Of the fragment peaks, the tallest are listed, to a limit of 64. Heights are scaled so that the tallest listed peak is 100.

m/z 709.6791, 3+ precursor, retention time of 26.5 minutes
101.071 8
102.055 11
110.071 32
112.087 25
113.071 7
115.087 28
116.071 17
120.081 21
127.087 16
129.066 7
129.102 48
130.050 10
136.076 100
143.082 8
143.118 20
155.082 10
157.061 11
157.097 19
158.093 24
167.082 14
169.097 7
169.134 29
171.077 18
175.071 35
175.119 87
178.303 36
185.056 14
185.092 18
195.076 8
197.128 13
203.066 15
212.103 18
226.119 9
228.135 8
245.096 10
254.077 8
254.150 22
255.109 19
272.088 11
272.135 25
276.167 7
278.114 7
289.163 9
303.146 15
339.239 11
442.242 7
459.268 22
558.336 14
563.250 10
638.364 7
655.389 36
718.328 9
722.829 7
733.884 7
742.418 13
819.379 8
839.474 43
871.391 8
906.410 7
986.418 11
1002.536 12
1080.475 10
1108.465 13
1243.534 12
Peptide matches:
* DSSTDRGSYRYPSPVGINR [0.99]
Formula: C89H139N29O32
Calculated monoisotopic mass: 2126.0141 Da
Share of listed intensity explained: 60%
Backbone bonds with an ion: 9 of 18
Species: Scylla paramamosain
Observed mass: 2126.015 Da
Order not fixed by the main ion series: D1-S2, S3-R10, G16-I17
Fragment assignments:
imm. R-17 112.087
int. VG-28 129.102
imm. Y 136.076
int. VG 157.097
y1-17 158.093
int. PS-18 167.082
int. PV-28 169.134
a2 175.071
y1 175.119
b2-18 185.056
int. PS 185.092
int. PV 197.128
b2 203.066
int. IN 228.135
int. PVG 254.150
b3-18 272.088
y2-17 272.135
y2 289.163
y4-17 442.242
y4 459.268
y5 558.336
b10(2+) 563.250
y6-17 638.364
y6 655.389
y7 742.418
y8 839.474
y9 1002.536
b10-17 1108.465

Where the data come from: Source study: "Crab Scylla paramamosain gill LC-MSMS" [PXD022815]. Origin (species): Scylla paramamosain. Gill proteins extracted with 8 M urea and sonication, cleaned up, separated by SDS-PAGE in five fractions, in-gel trypsin digestion, fractions pooled; C18 nanoLC with 194 min gradient on Orbitrap Fusion Lumos, DDA HCD; MaxQuant LFQ. Protease used: trypsin. Note that the data were acquired on Orbitrap Fusion Lumos with HCD fragmentation.